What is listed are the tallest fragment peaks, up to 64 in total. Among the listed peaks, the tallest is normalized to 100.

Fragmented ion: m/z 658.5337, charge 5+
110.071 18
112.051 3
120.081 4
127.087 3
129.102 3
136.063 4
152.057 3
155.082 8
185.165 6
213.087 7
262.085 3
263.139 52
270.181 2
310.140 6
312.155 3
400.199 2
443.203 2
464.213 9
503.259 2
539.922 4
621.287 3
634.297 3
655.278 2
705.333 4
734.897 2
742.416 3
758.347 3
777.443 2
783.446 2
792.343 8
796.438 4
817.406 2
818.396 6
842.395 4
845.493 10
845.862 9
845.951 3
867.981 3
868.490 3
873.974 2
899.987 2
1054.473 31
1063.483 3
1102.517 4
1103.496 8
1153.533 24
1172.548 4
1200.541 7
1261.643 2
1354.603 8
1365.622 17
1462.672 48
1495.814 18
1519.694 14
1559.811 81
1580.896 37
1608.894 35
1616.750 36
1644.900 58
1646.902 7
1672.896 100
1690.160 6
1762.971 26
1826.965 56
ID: M(ox)NFRPGVLSSRQLGLPGPPDVPDHAAYHPF, probability 75%; MNFRP(ox)GVLSSRQLGLPGPPDVPDHAAYHPF, probability 25%
From protein: Inter-alpha-trypsin inhibitor heavy chain H4 (ITIH4, Q14624)
Species: Homo sapiens
Explained peaks, taking the likeliest candidate: b(15) (1672.896); b(14) (1559.811); a(15) (1644.900); b(17) (1826.965); y(2) (263.139); y(13) (1462.672); y(15) (1616.750); b(15)-CH4SO (1608.894); y(9) (1054.473); b(17)-CH4SO (1762.971); y(10) (1153.533); b(14)-CH4SO (1495.814); imm(H) (110.071); y(12) (1365.622); y(14) (1519.694); int(PGPPD) (464.213); int(PG) (155.082); int(PD) (213.087); b(7) (818.396); int(PPD) (310.140); y(7) (842.395); y(6) (705.333); imm(F) (120.081); y(5) (634.297); int(PG-CO) (127.087); int(PPDVPD) (621.287); int(PDV) (312.155); b(2) (262.085); int(GVL) (270.181); int(PDHAAY) (655.278); y(3) (400.199); b(11) (1261.643); int(HAAY) (443.203)

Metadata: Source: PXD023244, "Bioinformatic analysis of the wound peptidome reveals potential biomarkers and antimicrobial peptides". Species of origin: Homo sapiens. The proteins underwent trypsin digestion.